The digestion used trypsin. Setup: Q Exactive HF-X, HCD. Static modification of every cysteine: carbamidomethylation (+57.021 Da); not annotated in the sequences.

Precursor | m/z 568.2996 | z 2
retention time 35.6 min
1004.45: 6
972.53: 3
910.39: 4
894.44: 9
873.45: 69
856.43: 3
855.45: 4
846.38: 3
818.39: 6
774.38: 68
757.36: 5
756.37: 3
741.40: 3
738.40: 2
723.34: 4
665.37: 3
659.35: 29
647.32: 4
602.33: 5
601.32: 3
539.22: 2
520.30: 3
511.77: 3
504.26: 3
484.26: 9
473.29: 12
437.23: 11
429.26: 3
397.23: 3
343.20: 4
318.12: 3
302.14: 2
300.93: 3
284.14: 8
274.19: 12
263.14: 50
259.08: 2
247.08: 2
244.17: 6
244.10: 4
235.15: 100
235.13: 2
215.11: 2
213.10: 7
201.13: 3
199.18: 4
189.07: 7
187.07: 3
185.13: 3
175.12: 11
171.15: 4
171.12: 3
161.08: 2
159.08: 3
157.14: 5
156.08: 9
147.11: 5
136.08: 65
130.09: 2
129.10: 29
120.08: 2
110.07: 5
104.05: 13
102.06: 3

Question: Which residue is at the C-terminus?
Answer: Residue: arginine (R).

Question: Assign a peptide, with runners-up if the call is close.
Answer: {"YVVN(deam)GEGQLR": "very strong"}

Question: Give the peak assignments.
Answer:
ion	m/z
a2+	235.15
y8+	873.45
y7+	774.38
Imm-Y	136.08
b2+	263.14
y6+	659.35
y4+	473.29
y1+	175.12
y8++	437.23
y5+	602.33
y7-NH3+	757.36
y8-H2O+	855.45
int GEG	244.10
Imm-E	102.06
y8-NH3+	856.43
y9+	972.53
int GE	187.07
y7-H2O+	756.37
int GE-CO	159.08
int VN(deam)	215.11

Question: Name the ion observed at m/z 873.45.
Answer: The annotation at m/z 873.45 is y8+, which stands for the last 8 residues (VNGEGQLR), charge 1+.